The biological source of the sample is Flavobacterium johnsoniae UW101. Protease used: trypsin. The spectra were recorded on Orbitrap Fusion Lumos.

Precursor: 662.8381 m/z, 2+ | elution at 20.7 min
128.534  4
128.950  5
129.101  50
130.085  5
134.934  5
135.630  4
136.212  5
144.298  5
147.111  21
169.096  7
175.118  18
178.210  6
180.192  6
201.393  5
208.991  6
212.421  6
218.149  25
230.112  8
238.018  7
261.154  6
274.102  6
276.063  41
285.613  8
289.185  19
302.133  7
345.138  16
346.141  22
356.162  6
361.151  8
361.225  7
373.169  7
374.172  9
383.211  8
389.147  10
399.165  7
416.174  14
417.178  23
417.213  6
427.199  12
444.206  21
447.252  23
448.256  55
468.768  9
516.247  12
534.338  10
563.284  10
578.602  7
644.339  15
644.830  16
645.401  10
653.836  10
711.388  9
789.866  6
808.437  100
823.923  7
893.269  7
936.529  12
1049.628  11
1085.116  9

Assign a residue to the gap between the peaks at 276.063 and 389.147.
The gap amounts to 113.084; the matching residue is leucine or isoleucine (L/I) at residue mass 113.084.

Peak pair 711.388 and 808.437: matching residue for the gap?
The gap amounts to 97.049; the matching residue is proline (P) at residue mass 97.053.

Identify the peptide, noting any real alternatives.
C(+57.02)DIKPNTLAHR
Reliability: near certain, 99%

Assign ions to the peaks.
y1 +R 175.12, y3 +AH 383.21, y6 +NTL 711.39, y7 +P 808.44, y8 +K 936.53, y8^2 468.77, b2 +C(+57.02)D 276.06, b3 +I 389.15, b6-17^2 356.16, a3 361.15, precursor-18^2 653.84

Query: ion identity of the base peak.
m/z 808.437 corresponds to y7, i.e. the last 7 residues (PNTLAHR), charge 1+.